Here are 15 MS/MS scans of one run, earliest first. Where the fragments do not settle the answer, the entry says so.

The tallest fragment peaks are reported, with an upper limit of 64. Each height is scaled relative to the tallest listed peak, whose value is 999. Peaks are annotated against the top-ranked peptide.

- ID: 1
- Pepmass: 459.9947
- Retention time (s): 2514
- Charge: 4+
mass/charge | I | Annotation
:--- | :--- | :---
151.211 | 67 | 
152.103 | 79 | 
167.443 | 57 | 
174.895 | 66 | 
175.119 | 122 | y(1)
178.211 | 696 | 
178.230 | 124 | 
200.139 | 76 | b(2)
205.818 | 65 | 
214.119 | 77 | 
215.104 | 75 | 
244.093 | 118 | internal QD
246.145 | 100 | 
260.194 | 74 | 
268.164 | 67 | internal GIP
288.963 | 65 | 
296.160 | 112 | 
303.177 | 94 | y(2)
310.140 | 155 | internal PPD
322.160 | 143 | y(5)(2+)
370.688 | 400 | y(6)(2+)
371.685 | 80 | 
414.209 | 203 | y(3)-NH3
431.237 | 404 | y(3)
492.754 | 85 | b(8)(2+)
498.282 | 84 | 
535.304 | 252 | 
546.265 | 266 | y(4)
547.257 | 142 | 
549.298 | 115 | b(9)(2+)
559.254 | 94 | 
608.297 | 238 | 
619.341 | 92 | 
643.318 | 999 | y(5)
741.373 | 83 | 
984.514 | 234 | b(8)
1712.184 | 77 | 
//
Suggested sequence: AKIQDK(gg)EGIPPDQQR
Certainty: probable, 90%
Alternative assignments: AK(gg)IQDKEGIPPDQQR [outside chance, 5%]
Positional isomers that this scan does not fully resolve.
PTMs: a diglycine remnant of ubiquitin on K6
Bonds covered: 8 of 14
Stretches of unproven order: A1-K2, I3-G8

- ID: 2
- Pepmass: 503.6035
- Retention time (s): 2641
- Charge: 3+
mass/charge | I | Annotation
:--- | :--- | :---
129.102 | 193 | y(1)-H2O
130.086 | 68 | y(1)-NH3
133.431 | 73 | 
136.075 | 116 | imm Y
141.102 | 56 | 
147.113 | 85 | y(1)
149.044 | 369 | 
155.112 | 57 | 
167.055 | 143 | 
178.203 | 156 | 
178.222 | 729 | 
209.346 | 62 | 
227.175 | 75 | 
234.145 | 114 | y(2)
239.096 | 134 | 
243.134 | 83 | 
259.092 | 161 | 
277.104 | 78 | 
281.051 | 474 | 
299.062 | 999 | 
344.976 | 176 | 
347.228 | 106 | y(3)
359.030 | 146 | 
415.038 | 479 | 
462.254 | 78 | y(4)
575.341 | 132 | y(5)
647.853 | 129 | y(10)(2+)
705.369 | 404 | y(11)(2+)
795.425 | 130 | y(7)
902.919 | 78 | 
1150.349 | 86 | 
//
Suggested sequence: VDK(gg)EKGYIDLSK
Certainty: favoured, 65%
Alternative assignments: VDKEK(gg)GYIDLSK [outside chance, 35%]
Positional isomers that this scan does not fully resolve.

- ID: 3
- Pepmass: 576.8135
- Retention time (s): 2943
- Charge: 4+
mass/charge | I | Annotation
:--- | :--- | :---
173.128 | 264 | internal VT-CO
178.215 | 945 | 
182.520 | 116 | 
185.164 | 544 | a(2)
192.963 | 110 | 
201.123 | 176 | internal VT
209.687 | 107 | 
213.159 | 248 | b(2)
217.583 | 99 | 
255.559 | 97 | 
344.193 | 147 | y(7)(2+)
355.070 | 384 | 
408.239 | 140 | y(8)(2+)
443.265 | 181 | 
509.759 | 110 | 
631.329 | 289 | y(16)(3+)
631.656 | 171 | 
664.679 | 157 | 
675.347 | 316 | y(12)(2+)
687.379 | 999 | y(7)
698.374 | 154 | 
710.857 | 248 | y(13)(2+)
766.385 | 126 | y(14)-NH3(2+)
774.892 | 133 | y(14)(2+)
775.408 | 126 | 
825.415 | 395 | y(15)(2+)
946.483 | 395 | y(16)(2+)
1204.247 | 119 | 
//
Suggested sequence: IVTVK(gg)TQAYQDQKPGTSGLR
Certainty: probable, 90%
Alternative assignments: none
PTMs: a diglycine remnant of ubiquitin on K5
Bonds covered: 8 of 19
Stretches of unproven order: I1-V2, T3-V4, Y9-Q12, P14-R20

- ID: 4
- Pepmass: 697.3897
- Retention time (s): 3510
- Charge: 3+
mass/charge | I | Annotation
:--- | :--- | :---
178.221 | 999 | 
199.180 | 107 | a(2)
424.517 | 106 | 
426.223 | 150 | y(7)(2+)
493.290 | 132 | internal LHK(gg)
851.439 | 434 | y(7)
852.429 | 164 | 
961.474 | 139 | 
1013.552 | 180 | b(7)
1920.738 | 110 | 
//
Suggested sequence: LLHK(gg)YPFILPHQQVDK
Certainty: uncertain, 60%
Alternative assignments: none of these [uncertain, 40%]

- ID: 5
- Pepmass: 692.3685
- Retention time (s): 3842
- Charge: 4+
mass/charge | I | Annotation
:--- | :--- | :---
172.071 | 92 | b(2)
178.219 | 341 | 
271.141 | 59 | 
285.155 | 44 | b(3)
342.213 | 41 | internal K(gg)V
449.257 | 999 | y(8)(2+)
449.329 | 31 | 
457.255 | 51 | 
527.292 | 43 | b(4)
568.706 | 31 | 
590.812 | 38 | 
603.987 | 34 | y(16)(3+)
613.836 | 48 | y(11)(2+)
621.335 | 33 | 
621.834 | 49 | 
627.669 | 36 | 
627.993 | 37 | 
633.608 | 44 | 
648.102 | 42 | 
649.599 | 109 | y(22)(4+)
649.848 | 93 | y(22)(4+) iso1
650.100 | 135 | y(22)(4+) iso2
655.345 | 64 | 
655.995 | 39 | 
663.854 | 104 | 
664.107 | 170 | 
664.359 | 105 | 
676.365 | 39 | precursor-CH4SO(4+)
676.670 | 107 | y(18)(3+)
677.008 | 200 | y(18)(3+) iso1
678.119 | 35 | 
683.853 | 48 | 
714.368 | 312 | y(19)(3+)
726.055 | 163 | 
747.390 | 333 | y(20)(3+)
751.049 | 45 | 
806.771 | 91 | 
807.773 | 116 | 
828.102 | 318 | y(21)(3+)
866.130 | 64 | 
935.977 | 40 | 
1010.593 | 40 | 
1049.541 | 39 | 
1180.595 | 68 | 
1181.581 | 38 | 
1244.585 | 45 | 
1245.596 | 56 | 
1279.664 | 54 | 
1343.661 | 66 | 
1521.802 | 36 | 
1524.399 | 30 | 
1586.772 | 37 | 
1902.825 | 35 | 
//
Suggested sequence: GNIK(gg)VLM(ox)ATNRPDTLDPALMRPGR
Certainty: favoured, 80%
Alternative assignments: GNIK(gg)VLMATNRPDTLDPALM(ox)RPGR [outside chance, 5%]
Positional isomers that this scan does not fully resolve.

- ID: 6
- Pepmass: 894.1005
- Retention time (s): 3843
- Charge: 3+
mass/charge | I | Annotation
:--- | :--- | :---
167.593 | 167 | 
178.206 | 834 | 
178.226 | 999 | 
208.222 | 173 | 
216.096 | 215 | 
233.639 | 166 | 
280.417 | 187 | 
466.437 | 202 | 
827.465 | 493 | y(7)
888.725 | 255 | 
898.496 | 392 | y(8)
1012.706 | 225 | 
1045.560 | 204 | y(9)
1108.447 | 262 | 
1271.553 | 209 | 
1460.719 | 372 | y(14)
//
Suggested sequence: EK(gg)YGKDATNVGDEGGFAPNILENK
Certainty: outside chance, 30%
Alternative assignments: EKYGK(gg)DATNVGDEGGFAPNILENK [outside chance, 30%]; none of these [uncertain, 40%]
Positional isomers that this scan does not fully resolve.

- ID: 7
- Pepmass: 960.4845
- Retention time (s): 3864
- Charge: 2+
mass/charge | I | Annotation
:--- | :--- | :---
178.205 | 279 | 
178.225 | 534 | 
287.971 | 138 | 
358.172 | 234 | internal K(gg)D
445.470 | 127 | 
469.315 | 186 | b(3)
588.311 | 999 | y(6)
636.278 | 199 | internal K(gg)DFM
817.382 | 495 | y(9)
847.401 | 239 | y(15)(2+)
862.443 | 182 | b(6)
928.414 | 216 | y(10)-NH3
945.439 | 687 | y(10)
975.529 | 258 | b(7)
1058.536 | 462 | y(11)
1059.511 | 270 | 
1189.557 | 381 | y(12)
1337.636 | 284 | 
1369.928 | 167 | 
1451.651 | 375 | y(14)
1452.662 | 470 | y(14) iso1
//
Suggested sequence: IIK(gg)DFMIQGGDPTGTGR
Certainty: probable, 90%
Alternative assignments: none
PTMs: a diglycine remnant of ubiquitin on K3
Bonds covered: 7 of 16
Stretches of unproven order: D4-F5, G9-D11, P12-R17

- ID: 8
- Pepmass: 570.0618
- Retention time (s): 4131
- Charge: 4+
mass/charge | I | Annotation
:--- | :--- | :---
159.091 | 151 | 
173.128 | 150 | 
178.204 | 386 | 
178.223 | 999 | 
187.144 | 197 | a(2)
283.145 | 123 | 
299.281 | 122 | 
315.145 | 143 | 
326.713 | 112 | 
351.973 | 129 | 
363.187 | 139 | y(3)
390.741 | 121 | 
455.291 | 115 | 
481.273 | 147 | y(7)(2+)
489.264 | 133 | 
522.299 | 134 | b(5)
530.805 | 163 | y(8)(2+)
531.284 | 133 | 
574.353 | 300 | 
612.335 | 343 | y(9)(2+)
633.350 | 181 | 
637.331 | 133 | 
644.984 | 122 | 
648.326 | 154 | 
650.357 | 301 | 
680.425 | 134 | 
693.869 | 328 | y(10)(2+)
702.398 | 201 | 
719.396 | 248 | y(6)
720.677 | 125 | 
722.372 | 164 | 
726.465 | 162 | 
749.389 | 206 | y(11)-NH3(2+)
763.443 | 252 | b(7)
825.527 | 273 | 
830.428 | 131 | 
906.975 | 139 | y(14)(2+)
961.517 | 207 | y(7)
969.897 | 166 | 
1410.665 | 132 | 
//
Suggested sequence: LTLHGLQQYYVK(gg)LKDSEK
Certainty: probable, 95%
Alternative assignments: none
PTMs: a diglycine remnant of ubiquitin on K12
Bonds covered: 9 of 17
Stretches of unproven order: L1-H4, L6-Q7, L13-D15, S16-K18

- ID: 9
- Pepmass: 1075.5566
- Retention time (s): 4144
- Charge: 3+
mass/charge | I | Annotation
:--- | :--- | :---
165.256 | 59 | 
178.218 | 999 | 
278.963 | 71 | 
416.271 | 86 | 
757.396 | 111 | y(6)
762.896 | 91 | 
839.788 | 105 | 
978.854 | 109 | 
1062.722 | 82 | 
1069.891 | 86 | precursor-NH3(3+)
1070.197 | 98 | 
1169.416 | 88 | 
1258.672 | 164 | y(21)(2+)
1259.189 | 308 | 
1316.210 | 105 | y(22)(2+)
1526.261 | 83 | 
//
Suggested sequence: YESLTDPSK(gg)LDSGKELHINLIPNKQDR
Certainty: outside chance, 30%
Alternative assignments: YESLTDPSKLDSGK(gg)ELHINLIPNKQDR [outside chance, 30%]; none of these [uncertain, 40%]
Positional isomers that this scan does not fully resolve.

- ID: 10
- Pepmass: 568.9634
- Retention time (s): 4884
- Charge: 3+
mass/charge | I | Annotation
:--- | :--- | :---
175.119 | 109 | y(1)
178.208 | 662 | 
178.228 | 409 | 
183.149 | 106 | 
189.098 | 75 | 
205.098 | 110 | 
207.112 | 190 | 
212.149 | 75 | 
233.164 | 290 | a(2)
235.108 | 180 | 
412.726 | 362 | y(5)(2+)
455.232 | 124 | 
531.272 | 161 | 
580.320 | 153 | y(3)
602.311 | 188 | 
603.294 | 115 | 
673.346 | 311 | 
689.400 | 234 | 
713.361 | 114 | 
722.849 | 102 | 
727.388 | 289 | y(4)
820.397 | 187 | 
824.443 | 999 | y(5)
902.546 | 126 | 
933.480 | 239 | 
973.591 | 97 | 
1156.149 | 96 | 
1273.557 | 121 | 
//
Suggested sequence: FIDTGFSLPFYK(gg)R
Certainty: probable, 90%
Alternative assignments: none
PTMs: a diglycine remnant of ubiquitin on K12
Bonds covered: 4 of 12
Stretches of unproven order: F1-L8, Y11-K12

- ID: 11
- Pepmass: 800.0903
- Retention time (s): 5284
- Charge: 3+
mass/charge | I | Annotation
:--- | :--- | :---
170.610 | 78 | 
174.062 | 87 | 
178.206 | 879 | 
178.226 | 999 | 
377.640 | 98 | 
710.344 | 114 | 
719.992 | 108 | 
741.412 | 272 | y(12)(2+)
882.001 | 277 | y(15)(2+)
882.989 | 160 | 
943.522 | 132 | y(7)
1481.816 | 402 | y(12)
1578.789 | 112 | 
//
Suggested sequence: IC(cam)FNTPLAPQALEDVK(gg)NVVR
Certainty: uncertain, 60%
Alternative assignments: none of these [uncertain, 40%]

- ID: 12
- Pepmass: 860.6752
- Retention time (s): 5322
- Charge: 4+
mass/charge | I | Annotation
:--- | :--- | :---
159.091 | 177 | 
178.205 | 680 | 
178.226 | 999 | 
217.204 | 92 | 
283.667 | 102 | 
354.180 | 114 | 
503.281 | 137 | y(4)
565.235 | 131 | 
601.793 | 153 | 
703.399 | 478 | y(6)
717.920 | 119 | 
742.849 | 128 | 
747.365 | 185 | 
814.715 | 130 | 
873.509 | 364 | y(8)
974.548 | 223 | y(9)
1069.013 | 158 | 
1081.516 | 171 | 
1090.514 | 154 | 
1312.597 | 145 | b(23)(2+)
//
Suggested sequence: (ac)-MENAHTK(gg)TVEEVLGHFGVNESTGLSLEQVK
Certainty: uncertain, 60%
Alternative assignments: none of these [uncertain, 40%]

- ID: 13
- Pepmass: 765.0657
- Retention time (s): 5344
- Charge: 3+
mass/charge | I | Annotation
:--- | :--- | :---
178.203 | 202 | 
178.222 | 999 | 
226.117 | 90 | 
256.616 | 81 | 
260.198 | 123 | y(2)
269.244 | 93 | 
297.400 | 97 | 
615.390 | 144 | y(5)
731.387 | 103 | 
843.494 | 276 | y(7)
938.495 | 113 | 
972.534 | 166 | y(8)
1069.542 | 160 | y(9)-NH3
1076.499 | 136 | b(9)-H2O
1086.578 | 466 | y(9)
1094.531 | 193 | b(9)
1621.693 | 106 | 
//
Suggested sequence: GK(gg)FLQGDSFLNEDLNQLIK
Certainty: probable, 90%
Alternative assignments: none
PTMs: a diglycine remnant of ubiquitin on K2
Bonds covered: 6 of 18
Stretches of unproven order: G1-F9, D13-L14, N15-L17, I18-K19

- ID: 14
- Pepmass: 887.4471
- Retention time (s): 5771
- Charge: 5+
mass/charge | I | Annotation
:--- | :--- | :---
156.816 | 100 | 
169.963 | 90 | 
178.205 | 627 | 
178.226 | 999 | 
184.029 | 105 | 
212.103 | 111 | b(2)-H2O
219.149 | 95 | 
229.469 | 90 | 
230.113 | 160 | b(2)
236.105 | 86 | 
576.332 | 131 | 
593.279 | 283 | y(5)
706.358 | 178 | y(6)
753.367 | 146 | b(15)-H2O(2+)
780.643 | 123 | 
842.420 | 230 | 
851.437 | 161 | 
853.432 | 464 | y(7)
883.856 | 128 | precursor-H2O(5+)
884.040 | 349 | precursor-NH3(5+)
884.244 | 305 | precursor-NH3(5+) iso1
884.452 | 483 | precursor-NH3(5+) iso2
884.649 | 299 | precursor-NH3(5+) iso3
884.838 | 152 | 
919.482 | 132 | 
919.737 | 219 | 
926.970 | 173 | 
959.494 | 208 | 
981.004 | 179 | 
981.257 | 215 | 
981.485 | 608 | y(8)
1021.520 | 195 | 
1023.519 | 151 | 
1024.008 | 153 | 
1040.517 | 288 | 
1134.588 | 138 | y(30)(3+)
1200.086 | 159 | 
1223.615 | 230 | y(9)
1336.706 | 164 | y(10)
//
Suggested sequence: QTIGNSC(cam)GTIGLIHAVANNQDKLGFEDGSVLK(gg)QFLSETEK
Certainty: uncertain, 60%
Alternative assignments: none of these [uncertain, 40%]

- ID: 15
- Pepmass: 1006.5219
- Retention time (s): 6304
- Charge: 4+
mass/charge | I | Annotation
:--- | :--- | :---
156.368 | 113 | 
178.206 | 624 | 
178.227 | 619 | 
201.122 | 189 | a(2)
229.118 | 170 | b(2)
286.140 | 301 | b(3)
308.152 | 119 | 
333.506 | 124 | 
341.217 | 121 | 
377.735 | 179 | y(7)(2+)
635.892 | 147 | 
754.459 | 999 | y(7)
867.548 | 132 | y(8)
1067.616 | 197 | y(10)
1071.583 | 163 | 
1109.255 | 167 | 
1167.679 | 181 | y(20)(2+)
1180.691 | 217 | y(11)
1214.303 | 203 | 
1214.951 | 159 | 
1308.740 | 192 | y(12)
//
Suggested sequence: DLGVTDVLC(cam)EAC(cam)DQLGWTKPTK(gg)IQIEAIPLALQGR
Certainty: outside chance, 35%
Alternative assignments: DLGVTDVLC(cam)EAC(cam)DQLGWTK(gg)PTKIQIEAIPLALQGR [outside chance, 20%]; none of these [uncertain, 45%]
Positional isomers that this scan does not fully resolve.

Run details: Origin (species): Homo sapiens. Recorded for this sample: strain: HEK293T; material: cells; genotype: mysterin RING finger mutant (H4014N) overexpression; extract: K-ε-GG ubiquitin remnant peptide enrichment. The peptides result from digestion with trypsin. Fragmentation: HCD; instrument: Orbitrap Fusion Lumos.